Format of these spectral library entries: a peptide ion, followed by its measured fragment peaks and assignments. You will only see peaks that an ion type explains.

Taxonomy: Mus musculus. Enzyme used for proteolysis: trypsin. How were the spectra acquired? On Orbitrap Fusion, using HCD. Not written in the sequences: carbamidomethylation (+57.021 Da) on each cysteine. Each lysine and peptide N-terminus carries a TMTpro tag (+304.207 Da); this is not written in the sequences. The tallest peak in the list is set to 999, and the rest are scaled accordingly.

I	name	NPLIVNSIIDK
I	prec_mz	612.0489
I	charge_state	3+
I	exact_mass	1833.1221
184.073 <107> int(NS-H2O);
202.082 <71> int(NS);
213.160 <59> int(IV);
214.119 <108> int(VN);
283.141 <169> int(VNS-H2O);
301.151 <77> int(VNS);
305.216 <180> cleaved tag;
419.259 <965> b1;
451.323 <891> y1;
516.311 <111> b2;
566.350 <657> y2;
601.404 <110> a3;
629.397 <968> b3;
679.434 <745> y3;
714.491 <92> a4;
742.481 <999> b4;
792.511 <110> y4;
841.549 <285> b5;
879.547 <79> y5;
1024.614 <197> b7-H2O
Conf.: firm

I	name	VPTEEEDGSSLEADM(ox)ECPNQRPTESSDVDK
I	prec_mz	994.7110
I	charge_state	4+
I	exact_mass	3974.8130
102.055 <100> immonium E;
305.215 <101> cleaved tag;
376.289 <97> a1;
404.283 <999> b1;
451.320 <352> y1;
566.347 <203> y2;
602.385 <121> b3;
665.415 <139> y3;
719.377 <159> y10++;
731.425 <201> b4;
780.437 <108> y4;
860.469 <210> b5;
888.953 <604> y13++;
968.972 <268> y14++;
989.508 <137> b6;
1033.495 <145> y15++;
1104.537 <144> b7;
1132.524 <145> y17-CH4SO++;
1164.525 <122> y17++;
1200.039 <274> y18++;
1264.557 <202> y19++;
1317.605 <107> b10-H2O
Conf.: firm

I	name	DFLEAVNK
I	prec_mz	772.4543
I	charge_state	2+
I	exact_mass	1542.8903
120.081 <82> immonium F;
305.216 <351> cleaved tag;
420.243 <880> b1;
451.322 <669> y1;
539.319 <158> a2;
548.337 <78> y2-NH3;
565.366 <705> y2;
567.312 <497> b2;
652.400 <163> a3;
664.436 <334> y3;
680.396 <472> b3;
735.471 <545> y4;
763.451 <161> precursor-H2O++;
781.447 <73> a4;
809.439 <937> b4;
862.470 <54> b5-H2O;
864.513 <283> y5;
880.476 <999> b5;
951.547 <62> a6;
977.596 <140> y6;
979.545 <713> b6;
1093.591 <260> b7;
1124.665 <198> y7
Conf.: firm

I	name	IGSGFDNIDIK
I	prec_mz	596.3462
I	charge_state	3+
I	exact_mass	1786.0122
120.081 <610> immonium F;
177.103 <64> int(GF-CO);
200.140 <54> int(NI-CO);
201.124 <78> int(ID-CO);
205.099 <52> int(GF);
228.136 <28> int(NI);
229.119 <45> int(ID);
230.078 <87> int(DN);
263.104 <72> int(FD);
305.217 <152> cleaved tag;
320.125 <37> int(GFD);
377.147 <38> int(FDN);
390.307 <105> a1;
418.302 <361> b1;
451.324 <999> y1;
475.325 <137> b2;
534.362 <57> a3;
544.344 <31> b3-H2O;
562.357 <214> b3;
564.408 <408> y2;
601.368 <71> b4-H2O;
619.378 <654> b4;
661.423 <48> y3-H2O;
679.436 <684> y3;
738.453 <128> a5;
766.447 <206> b5;
881.475 <516> b6;
967.524 <48> a7;
995.518 <389> b7;
1223.634 <60> b9
Conf.: firm

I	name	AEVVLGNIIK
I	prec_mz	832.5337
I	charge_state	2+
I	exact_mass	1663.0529
285.159 <98> int(LGN);
305.217 <281> cleaved tag;
348.259 <105> a1;
376.254 <235> b1;
451.324 <999> y1;
477.302 <122> a2;
505.298 <605> b2;
564.407 <201> y2;
576.372 <143> a3;
604.367 <546> b3;
677.495 <211> y3;
703.437 <518> b4;
816.521 <320> b5;
848.558 <340> y5;
873.543 <523> b6;
961.642 <267> y6;
987.586 <561> b7;
1060.713 <205> y7;
1100.672 <289> b8;
1213.761 <173> b9
Conf.: firm

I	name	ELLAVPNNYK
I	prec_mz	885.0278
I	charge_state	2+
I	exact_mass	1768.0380
136.076 <20> immonium Y;
212.104 <28> int(PN);
305.215 <68> cleaved tag;
326.147 <47> int(PNN);
406.264 <49> a1;
434.259 <341> b1;
451.322 <189> y1;
519.348 <33> a2;
547.344 <272> b2;
614.387 <105> y2;
632.434 <71> a3;
660.428 <411> b3;
703.468 <44> a4;
728.428 <88> y3;
731.466 <798> b4;
802.535 <44> a5;
830.535 <532> b5;
842.469 <41> y4;
876.515 <42> precursor-NH3++;
922.500 <78> y5-NH3;
939.525 <999> y5;
1038.594 <110> y6;
1109.630 <79> y7
Conf.: firm